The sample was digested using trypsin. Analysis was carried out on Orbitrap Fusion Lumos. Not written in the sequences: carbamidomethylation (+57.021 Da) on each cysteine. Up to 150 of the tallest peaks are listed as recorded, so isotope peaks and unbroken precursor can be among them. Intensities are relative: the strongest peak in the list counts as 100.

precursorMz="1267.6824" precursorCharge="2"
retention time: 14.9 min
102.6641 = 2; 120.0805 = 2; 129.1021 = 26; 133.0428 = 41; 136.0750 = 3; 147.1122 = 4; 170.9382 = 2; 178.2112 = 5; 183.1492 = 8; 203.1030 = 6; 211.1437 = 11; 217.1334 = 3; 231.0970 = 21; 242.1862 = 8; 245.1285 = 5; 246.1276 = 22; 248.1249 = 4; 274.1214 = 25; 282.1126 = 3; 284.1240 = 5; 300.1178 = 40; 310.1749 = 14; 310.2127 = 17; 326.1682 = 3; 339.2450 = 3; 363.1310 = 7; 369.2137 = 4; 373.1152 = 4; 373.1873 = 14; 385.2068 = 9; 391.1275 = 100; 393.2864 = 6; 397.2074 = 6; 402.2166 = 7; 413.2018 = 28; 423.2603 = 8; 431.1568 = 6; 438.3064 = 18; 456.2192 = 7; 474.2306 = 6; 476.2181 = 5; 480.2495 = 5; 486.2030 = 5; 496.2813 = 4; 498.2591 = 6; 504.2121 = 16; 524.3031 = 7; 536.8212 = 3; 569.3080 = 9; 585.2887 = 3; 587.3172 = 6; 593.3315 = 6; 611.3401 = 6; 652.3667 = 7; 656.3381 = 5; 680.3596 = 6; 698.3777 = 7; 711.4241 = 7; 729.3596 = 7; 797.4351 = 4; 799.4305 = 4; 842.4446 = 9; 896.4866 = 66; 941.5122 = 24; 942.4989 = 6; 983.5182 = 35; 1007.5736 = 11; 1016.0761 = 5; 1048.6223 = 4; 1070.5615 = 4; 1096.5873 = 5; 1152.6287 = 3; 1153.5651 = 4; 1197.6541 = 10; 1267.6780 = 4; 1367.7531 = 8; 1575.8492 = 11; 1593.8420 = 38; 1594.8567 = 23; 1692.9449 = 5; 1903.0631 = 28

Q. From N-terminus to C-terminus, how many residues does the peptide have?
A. 22 amino acid residues.

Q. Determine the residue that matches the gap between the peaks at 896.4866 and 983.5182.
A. Taking the difference yields 87.0316, in agreement with serine (S), residue mass 87.0320.

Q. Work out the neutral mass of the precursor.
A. 2533.350 Da, the result of (m/z minus 1.00728) times 2.

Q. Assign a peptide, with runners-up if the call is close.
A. TECLKPIVPEGLTLSPFQTLYK
Confidence in the match: 99%

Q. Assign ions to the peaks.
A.
- 147.11: y1
- 310.17: y2
- 423.26: y3
- 524.30: y4
- 652.37: y5
- 799.43: y6
- 896.49: y7
- 983.52: y8
- 1096.59: y9
- 1197.65: y10
- 1367.75: y12
- 1593.84: y14
- 797.44: y14++
- 1903.06: y17
- 1016.08: y18++
- 1152.63: y20++
- 231.10: b2
- 391.13: b3
- 504.21: b4
- 729.36: b6
- 842.44: b7
- 941.51: b8
- 129.10: y1-H2O
- 1575.85: y14-H2O
- 1007.57: y18-NH3++
- 373.12: b3-H2O
- 486.20: b4-H2O
- 203.10: a2
- 363.13: a3
- 476.22: a4
- 1267.68: p++
- 183.15: internal-PI-CO
- 211.14: internal-PI
- 217.13: internal-PF-CO
- 242.19: internal-LK
- 245.13: internal-PF
- 246.13: internal-CL-CO
- 274.12: internal-CL
- 284.12: internal-PEG
- 310.21: internal-PIV
- 326.17: internal-VPE
- 373.19: internal-PFQ
- 397.21: internal-PEGL
- 402.22: internal-CLK
- 438.31: internal-KPIV
- 474.23: internal-PFQT
- 498.26: internal-PEGLT
- 587.32: internal-PFQTL
- 593.33: internal-PIVPEG
- 611.34: internal-PEGLTL
- 120.08: F immonium
- 133.04: C(cam) immonium
- 136.08: Y immonium
- 1594.86: y14 M+1